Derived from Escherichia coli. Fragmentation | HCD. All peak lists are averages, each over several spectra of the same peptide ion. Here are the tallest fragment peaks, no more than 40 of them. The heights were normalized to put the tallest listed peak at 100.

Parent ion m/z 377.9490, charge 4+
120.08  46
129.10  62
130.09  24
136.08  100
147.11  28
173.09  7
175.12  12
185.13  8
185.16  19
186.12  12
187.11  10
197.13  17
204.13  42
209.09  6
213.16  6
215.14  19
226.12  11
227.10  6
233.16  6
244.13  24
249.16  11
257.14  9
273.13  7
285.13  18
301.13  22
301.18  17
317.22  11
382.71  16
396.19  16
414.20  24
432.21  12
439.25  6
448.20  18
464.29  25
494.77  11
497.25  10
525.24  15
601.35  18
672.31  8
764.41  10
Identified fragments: y1 147.11; y2 204.13; y3 317.22; y4 464.29; y5 601.35; y5 2+ 301.18; y6 764.41; y6 2+ 382.71; y7 2+ 439.25; b2 244.13; b4 432.21; y1-H2O 129.10; y1-NH3 130.09; y2-H2O 186.12; y2-NH3 187.11; y8-H2O 2+ 494.77; b2-H2O 226.12; b2-NH3 227.10; b4-H2O 414.20; int TA 173.09; int HF-CO 257.14; int YH-CO 273.13; int HF 285.13; int YH 301.13; int YHF 448.20; immonium F 120.08; immonium Y 136.08
Putative peptide: KDSTAELYHFIGK
Est. probability: 0.99
Modified residues: none | Theoretical neutral mass: 1507.7671 Da